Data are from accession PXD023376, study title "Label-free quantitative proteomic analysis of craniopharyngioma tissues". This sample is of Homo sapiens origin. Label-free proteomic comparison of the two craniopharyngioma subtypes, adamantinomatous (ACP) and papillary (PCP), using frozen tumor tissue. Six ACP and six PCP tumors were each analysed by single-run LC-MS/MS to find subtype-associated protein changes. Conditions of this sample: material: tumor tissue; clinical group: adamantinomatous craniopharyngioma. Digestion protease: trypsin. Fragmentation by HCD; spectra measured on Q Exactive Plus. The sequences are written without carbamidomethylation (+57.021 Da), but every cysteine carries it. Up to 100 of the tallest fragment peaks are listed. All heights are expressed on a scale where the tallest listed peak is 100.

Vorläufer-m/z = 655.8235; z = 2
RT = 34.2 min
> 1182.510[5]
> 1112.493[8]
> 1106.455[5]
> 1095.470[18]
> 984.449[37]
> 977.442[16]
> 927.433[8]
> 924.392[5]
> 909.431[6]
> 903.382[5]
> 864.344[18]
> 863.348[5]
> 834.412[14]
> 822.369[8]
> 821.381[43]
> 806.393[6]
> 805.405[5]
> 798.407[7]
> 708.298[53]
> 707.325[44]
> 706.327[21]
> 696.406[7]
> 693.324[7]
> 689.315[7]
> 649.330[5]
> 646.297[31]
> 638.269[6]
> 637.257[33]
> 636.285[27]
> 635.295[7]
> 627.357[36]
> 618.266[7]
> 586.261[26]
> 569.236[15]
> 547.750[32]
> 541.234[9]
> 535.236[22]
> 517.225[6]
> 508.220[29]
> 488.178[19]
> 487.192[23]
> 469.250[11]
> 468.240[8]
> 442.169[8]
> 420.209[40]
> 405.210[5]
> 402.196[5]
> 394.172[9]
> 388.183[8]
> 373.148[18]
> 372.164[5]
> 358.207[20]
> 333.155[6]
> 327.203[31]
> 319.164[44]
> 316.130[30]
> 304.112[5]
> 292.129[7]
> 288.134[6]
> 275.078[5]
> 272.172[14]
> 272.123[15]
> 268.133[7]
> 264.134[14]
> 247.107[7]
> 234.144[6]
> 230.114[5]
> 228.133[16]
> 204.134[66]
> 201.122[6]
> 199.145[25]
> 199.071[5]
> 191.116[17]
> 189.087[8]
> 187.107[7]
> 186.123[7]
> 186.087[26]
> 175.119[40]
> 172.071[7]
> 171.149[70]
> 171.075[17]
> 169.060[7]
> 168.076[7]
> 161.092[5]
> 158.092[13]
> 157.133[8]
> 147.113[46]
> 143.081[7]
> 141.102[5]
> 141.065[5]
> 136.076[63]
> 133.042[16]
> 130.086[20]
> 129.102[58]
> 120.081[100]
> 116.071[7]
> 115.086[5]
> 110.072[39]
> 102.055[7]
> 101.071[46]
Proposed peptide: VVQYLAENCSK (prob. 99%)
Mods: only the fixed ones
Chemical formula: C56H91N15O19S
Calculated mass: 1309.6336 Da
Precursor mass error: -0.9 ppm
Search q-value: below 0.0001
Protein: Small G protein signaling modulator 2 (SGSM2, O43147)
Location: 144-154
Residues the ladder does not order: none
Peak assignments: 101.071 -> imm(Q); 102.055 -> imm(E); 129.102 -> y1-H2O; 130.086 -> y1-NH3; 133.042 -> imm(C(cam)); 136.076 -> imm(Y); 147.113 -> y1; 171.149 -> a2; 199.145 -> b2; 234.144 -> y2; 327.203 -> b3; 394.172 -> y3; 402.196 -> y7-H2O^2+; 405.210 -> int(QYL); 508.220 -> y4; 547.750 -> y9-H2O^2+; 637.257 -> y5; 708.298 -> y6; 821.381 -> y7; 984.449 -> y8; 1095.470 -> y9-NH3; 1112.493 -> y9